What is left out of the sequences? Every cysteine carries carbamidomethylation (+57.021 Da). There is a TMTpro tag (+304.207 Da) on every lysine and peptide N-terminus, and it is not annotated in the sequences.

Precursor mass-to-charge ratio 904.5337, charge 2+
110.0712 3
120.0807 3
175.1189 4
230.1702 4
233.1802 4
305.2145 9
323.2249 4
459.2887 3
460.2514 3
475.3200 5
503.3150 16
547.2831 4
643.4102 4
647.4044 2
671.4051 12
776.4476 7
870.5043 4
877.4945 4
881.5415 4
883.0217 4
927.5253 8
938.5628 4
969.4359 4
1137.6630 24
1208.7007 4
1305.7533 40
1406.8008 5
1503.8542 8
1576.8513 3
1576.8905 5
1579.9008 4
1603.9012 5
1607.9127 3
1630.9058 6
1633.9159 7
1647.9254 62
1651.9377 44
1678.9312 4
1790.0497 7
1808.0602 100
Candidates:
1) PTPAPLGPILSPTSR (99%)
Modifications: only the fixed ones
Chemical formula: C76[13C]7H139N19[15N]2O23
Mass error: +0.0 ppm
Share of listed intensity explained: 55%
Source protein: Phosphatidylinositol 4,5-bisphosphate 5-phosphatase A (Inpp5j, Q9JMC1)
Protein positions: 151-165
Species: Rattus norvegicus
Measured neutral mass: 1807.053 Da
Residues the ladder does not order: P5-L6, P8-L10, P12-S14
Fragment ions:
mz,ion
175.12,y1
305.21,cleaved tag
460.25,y4
475.32,a2
503.32,b2
547.28,y5
643.41,a4
671.41,b4
870.50,y8
881.54,b6
927.53,y9
938.56,b7
1137.66,y11
1208.70,y12
1305.75,y13
1406.80,y14
1808.06,prec

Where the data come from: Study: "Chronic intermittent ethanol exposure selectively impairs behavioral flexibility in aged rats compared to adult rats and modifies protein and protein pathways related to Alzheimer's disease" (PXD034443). The sample was obtained from Rattus norvegicus. The digest was prepared with trypsin. The experiment used Q Exactive HF as its mass spectrometer.